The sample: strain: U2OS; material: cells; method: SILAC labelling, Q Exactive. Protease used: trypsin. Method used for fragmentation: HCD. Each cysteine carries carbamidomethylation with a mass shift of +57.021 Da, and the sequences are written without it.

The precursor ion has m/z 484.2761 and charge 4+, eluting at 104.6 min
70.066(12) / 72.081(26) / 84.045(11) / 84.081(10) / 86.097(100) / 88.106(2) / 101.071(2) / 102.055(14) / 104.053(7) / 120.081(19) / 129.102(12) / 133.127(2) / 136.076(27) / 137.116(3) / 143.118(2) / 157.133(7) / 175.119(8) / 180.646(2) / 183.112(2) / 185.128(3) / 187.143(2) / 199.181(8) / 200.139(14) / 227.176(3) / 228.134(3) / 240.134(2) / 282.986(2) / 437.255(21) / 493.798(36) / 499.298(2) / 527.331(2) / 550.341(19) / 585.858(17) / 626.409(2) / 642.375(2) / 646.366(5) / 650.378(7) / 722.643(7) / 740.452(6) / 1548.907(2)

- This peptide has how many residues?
  Residue count: 16.

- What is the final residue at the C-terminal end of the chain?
  R, arginine.

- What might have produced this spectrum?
  LKETYEALLARFPNLR - secure

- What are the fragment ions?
  70.066: Imm-P, 84.045: Imm-E-H2O, 84.081: Imm-K-NH3, 86.097: Imm-L/I, 102.055: Imm-E, 120.081: Imm-F, 136.076: Imm-Y, 157.133: internal AL-CO, 175.119: y1, 185.128: internal AL, 199.181: internal LL-CO, 200.139: internal NL-CO, 227.176: internal LL, 228.134: internal NL, 437.255: y7++, 493.798: y8++, 499.298: y4, 550.341: y9++, 585.858: y10++, 646.366: y5, 650.378: y11++

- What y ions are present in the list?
  y1, y4, y5, y7, y8, y9, y10 and y11.

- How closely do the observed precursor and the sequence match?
  By calculation the m/z is 484.2769, which means an error of -1.7 ppm.

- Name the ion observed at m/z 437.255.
  You are looking at y7++ at m/z 437.255, which corresponds to the last 7 residues (ARFPNLR), charge 2+.

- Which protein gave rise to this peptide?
  Structural maintenance of chromosomes protein 2 (SMC2, O95347), residues 492 to 507.